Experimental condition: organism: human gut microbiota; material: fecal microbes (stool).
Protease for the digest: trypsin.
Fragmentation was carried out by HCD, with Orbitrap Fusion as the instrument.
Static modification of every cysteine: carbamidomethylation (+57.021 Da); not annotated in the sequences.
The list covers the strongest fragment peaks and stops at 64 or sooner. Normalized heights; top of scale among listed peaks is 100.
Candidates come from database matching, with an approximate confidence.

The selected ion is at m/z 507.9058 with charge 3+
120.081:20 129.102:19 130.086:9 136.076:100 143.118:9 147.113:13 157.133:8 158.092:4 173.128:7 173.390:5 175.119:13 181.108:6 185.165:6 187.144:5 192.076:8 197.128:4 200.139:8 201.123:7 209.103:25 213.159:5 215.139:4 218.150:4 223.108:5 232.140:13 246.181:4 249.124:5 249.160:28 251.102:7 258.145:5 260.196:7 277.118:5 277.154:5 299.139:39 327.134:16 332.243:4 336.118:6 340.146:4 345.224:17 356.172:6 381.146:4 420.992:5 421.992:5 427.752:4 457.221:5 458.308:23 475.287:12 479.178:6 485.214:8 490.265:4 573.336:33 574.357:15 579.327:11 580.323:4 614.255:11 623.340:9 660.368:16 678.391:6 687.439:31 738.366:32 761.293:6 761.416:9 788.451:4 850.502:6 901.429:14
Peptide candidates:
* AHFEEM(+15.99)TSDLLGR (confidence 0.99)
Molecular formula: C64H100N18O23S; Calculated mass: 1520.6929 Da; Mass error: +1.7 ppm; Share of listed intensity explained: 29%; Order taken from the database: A1-H2
Annotation:
y1 175.119
y2 232.140
y3 345.224
y4 458.308
y5 573.336
y6 660.368
y7 761.416
b2 209.103
b3 356.172
b4 485.214
b5 614.255
b6 761.293
b6²⁺ 381.146
y1-NH3 158.092
a2 181.108
a4 457.221
imm(F) 120.081